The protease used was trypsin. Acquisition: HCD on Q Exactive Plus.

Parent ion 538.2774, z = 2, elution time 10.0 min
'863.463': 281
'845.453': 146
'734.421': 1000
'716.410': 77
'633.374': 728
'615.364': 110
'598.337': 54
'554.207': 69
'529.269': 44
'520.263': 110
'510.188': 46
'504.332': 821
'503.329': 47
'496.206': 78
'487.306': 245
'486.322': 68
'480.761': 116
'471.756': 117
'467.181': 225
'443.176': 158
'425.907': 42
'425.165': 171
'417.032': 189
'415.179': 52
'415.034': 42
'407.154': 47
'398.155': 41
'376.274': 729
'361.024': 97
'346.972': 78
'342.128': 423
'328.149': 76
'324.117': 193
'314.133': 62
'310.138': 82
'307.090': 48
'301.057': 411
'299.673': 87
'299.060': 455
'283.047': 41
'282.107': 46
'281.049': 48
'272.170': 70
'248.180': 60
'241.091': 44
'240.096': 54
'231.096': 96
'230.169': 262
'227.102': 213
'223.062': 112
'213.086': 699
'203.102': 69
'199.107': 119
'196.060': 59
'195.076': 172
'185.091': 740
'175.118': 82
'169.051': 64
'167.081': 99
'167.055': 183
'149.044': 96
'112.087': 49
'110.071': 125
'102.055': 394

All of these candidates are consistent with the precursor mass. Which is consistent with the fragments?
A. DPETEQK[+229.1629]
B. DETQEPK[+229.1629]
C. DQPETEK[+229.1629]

(A)
The b and y ions that match come to 9 for A, 2 for B and 2 for C.

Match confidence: 0.99
Annotated peaks: y4 = 734.42, y2 = 504.33, a2 = 185.09, y1 = 376.27, y3 = 633.37, b2 = 213.09, b3 = 342.13, immonium E = 102.06, y5 = 863.46, intact tag = 230.17, y2-NH3 = 487.31, int(PE) = 227.10, b3-H2O = 324.12, b2-H2O = 195.08, b4-H2O = 425.17, b4 = 443.18, y5-H2O = 845.45, int(PE-CO) = 199.11, y6-H2O^2+ = 471.76, y6^2+ = 480.76, y3-H2O = 615.36, int(ET) = 231.10, int(PET-H2O) = 310.14, y4-H2O = 716.41, int(PET) = 328.15, int(ET-CO) = 203.10, b5-H2O = 554.21, y2-H2O = 486.32, a3 = 314.13, a4 = 415.18, parent-H2O^2+ = 529.27